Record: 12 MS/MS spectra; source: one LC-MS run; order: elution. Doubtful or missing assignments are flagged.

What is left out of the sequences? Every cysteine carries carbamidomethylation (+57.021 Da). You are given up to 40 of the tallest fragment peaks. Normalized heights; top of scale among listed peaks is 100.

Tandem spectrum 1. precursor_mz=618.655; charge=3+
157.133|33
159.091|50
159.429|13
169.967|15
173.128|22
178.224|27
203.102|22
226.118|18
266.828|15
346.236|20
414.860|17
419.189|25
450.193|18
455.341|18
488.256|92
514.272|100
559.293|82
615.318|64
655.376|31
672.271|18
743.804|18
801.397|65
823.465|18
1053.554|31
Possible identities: {"AIDKNIPATEWTPNQR": 0.90}
Annotated peaks:
157.133 a2
159.091 imm W
514.272 y4
615.318 y5
655.376 b6
801.397 y6
823.465 b8
1053.554 b10

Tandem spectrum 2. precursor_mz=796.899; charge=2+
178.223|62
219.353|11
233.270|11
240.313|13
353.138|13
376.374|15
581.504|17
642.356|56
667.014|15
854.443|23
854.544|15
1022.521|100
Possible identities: {"VVENEPAPDPADLAR": 0.60}
Annotated peaks:
642.356 y6
854.443 y8
1022.521 y10

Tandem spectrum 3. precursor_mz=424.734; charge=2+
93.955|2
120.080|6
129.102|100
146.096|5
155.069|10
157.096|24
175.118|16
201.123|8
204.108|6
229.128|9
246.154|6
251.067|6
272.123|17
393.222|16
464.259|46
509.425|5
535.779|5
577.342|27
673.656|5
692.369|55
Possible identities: {"GVDLAFAR": 0.99}
Annotated peaks:
120.080 imm F
129.102 a2
157.096 b2
175.118 y1
229.128 y2-NH3
246.154 y2
272.123 b3
393.222 y3
464.259 y4
577.342 y5
692.369 y6

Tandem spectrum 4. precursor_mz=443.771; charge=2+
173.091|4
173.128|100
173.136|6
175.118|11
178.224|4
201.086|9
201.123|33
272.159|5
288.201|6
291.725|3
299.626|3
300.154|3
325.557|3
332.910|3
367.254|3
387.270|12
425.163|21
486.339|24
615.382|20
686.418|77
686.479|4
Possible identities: {"SLAEVVLR": 0.99}
Annotated peaks:
173.091 AE-CO internal
173.128 a2
175.118 y1
201.086 AE internal
201.123 b2
272.159 b3
288.201 y2
300.154 AEV internal
387.270 y3
486.339 y4
615.382 y5
686.418 y6

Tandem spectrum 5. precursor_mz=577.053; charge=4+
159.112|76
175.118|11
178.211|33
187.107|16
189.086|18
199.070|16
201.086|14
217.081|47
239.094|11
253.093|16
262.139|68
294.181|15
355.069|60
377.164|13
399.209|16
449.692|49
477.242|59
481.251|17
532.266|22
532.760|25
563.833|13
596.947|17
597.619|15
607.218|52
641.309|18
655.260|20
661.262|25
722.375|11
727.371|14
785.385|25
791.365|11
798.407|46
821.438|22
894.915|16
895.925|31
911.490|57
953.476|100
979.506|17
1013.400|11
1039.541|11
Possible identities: {"AAAERLDALLAEQPASAEVSHR": 0.90}
Annotated peaks:
175.118 y1
399.209 y3
477.242 y9 2+
481.251 b5-H2O
532.266 y10-H2O 2+
532.760 y10-NH3 2+
641.309 y12 2+
727.371 b7
785.385 y7
798.407 b8
911.490 b9
953.476 y9

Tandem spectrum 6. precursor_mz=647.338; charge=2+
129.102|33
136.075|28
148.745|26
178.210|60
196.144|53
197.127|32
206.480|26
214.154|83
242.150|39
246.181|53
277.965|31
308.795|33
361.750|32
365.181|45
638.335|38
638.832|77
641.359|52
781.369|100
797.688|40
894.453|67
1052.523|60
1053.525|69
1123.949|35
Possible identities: {"QLSALADAYDVK": 0.90}
Annotated peaks:
129.102 y1-H2O
136.075 imm Y
214.154 a2
242.150 b2
246.181 y2
638.335 parent-H2O 2+
781.369 y7
894.453 y8
1052.523 y10
1053.525 y10 13C

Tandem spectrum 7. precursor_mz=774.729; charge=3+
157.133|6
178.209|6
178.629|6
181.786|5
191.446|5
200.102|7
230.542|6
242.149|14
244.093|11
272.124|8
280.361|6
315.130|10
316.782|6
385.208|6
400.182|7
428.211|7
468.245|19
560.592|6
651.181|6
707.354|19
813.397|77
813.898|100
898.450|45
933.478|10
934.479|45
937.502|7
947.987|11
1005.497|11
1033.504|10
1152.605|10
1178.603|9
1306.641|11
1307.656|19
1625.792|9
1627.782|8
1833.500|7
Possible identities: {"LAQDVGIPDNFSQVRVDSYAK": 0.90}
Annotated peaks:
157.133 a2
272.124 DVG internal
315.130 AQD internal
385.208 DVGI internal
400.182 QDVG internal
428.211 b4
468.245 y4
707.354 y12 2+
813.397 y14 2+
813.898 y14 2+ 13C
898.450 y16 2+
937.502 y8
947.987 y17 2+
1005.497 y18 2+
1152.605 y10
1625.792 y14

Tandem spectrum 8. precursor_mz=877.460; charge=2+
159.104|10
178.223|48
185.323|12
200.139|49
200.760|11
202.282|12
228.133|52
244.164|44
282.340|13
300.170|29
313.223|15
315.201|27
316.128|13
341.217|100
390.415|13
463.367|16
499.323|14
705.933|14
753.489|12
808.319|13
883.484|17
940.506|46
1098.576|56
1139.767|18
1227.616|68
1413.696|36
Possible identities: {"NLLWEGTGPDTAALAPK": 0.99}
Annotated peaks:
200.139 a2
228.133 b2
244.164 y2
300.170 LW internal
313.223 a3
315.201 y3
316.128 WE internal
341.217 b3
499.323 y5
883.484 y9
940.506 y10
1098.576 y12
1227.616 y13
1413.696 y14

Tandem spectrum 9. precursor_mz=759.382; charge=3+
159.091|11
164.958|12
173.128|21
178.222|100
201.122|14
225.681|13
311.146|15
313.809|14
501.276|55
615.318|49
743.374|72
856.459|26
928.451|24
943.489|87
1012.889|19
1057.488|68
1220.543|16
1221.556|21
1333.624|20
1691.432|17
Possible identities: {"ELDRWLDEYLSLQNPTQR": 0.90}
Annotated peaks:
159.091 imm W
173.128 LS-CO internal
201.122 LS internal
501.276 y4
615.318 y5
743.374 y6
856.459 y7
928.451 b7
943.489 y8
1057.488 b8
1220.543 b9
1221.556 b9 13C
1333.624 b10

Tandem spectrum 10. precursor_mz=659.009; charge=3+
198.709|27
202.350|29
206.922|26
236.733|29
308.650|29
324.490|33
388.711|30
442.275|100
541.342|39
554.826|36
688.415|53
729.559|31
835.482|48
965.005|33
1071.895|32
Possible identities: {"MEEFKQFSLFFVPVAR": 0.90}
Annotated peaks:
442.275 y4
541.342 y5
688.415 y6
835.482 y7

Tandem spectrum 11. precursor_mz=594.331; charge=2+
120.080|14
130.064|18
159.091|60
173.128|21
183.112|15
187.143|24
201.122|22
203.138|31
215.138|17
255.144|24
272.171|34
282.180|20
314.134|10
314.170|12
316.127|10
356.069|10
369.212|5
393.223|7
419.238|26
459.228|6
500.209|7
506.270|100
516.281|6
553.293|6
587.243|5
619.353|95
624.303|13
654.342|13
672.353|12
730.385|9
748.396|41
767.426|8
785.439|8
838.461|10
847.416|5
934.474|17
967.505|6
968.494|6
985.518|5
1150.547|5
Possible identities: {"TLAGETVLAELA": 0.90}
Annotated peaks:
187.143 a2
203.138 y2
215.138 b2
314.170 y3-H2O
654.342 b7-H2O
672.353 b7
767.426 b8-H2O
785.439 b8
838.461 b9-H2O
967.505 b10-H2O
985.518 b10
Likely co-fragmented peptide: VTVFSPSEWELSFPR, charge 3, m/z 594.30; its peaks: b2 201.122, y2 272.171, y3 419.238, y4 506.270, y5 619.353, y6 748.396, b8 847.416, y7 934.474, y9 1150.547

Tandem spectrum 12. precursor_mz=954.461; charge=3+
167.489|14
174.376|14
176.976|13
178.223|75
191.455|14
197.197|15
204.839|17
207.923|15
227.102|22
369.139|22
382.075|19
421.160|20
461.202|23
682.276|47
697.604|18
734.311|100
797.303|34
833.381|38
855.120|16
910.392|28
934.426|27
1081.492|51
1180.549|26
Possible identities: {"(pyro)-QAADQNADLVVLPEYAVFTVPTMDDR": 0.90}
Annotated peaks:
227.102 PE internal
369.139 b4
461.202 PEYA internal
682.276 b7
734.311 y6
797.303 b8
833.381 y7
910.392 b9
934.426 y8
1081.492 y9
1180.549 y10

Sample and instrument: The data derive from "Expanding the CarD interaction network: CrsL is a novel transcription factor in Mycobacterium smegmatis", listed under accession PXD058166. Biological source: Mycolicibacterium smegmatis. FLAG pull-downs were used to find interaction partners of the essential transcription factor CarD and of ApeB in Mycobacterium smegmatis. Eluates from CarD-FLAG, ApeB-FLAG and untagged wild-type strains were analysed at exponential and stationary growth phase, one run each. The protease here was trypsin. The mass spectrometer used was Orbitrap Fusion Lumos, with HCD as the fragmentation method.